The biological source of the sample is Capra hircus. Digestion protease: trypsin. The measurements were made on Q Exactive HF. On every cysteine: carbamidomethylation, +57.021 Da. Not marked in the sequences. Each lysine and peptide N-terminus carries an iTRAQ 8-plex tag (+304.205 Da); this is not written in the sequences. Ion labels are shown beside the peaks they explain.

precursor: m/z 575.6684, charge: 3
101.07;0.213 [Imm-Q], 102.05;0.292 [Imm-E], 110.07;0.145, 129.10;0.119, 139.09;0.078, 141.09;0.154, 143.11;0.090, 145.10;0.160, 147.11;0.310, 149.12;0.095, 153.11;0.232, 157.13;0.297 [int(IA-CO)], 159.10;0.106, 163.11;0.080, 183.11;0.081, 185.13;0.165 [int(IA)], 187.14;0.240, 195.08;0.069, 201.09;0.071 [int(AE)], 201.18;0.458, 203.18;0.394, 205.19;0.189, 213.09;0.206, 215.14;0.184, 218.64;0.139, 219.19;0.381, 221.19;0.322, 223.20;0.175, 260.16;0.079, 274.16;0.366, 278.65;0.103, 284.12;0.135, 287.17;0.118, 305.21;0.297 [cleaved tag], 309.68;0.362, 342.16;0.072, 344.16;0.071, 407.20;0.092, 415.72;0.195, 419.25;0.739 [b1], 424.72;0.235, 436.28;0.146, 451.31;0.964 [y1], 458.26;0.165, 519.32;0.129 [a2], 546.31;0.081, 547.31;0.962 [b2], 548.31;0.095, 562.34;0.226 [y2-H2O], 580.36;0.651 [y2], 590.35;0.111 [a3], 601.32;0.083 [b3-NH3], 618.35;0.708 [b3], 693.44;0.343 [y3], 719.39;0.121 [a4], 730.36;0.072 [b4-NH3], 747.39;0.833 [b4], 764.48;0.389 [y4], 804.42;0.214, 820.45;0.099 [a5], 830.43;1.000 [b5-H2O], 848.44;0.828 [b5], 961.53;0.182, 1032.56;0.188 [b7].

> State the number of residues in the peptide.
10 amino acid residues.

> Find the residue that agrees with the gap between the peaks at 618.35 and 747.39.
Difference 129.04, in line with glutamate (E) (residue mass 129.04).

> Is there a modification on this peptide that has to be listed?
No, there is none to report.

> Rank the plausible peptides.
NQAETIALEK
Chance of being right: 99%

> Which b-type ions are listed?
b1, b2, b3, b4, b5 and b7.

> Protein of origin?
Homeobox protein cut-like (CUX1, A0A452DZ00), residues 134 to 143; the same sequence is also encoded elsewhere (other genes: 5).

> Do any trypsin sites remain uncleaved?
None present.